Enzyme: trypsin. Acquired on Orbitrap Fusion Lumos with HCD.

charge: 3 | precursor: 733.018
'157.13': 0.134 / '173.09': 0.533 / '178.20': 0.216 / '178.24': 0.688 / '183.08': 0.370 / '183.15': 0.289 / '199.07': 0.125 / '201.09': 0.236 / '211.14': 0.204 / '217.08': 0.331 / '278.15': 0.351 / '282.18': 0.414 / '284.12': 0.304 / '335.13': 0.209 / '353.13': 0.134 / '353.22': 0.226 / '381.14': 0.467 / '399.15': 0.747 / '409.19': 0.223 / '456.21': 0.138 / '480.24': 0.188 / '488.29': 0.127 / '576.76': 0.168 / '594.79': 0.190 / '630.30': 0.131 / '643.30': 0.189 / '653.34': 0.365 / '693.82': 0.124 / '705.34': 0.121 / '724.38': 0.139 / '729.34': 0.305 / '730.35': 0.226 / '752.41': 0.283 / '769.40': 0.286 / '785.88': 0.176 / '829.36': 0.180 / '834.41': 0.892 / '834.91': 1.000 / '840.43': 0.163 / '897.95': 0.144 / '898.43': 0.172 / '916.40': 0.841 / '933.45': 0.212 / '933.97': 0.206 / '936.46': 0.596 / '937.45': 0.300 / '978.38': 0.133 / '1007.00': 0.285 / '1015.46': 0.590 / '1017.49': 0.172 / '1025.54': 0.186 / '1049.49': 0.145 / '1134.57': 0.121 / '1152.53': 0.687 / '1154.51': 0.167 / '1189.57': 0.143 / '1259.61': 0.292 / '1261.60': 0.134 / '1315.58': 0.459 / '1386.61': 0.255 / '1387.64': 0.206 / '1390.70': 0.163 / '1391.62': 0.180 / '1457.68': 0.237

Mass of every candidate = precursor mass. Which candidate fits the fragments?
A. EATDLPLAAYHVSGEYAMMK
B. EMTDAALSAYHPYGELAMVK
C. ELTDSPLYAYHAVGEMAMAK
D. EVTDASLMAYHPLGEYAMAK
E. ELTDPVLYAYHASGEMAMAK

Choice A (EATDLPLAAYHVSGEYAMMK).

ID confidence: confident
Assignments:
173.09	a2
183.08	b2-H2O
183.15	internal LP-CO
199.07	internal TD-H2O
201.09	b2
211.14	internal LP
217.08	internal TD
278.15	y2
282.18	internal PLA
284.12	b3-H2O
353.22	internal PLAA
399.15	b4-H2O
409.19	y3
480.24	y4
576.76	y10^2
643.30	y5
693.82	y12^2
729.34	y13^2
785.88	y14^2
829.36	y7
834.41	y15^2
834.91	y15^2+i
916.40	y8
1015.46	y9
1152.53	y10
1315.58	y11
1386.61	y12
1457.68	y13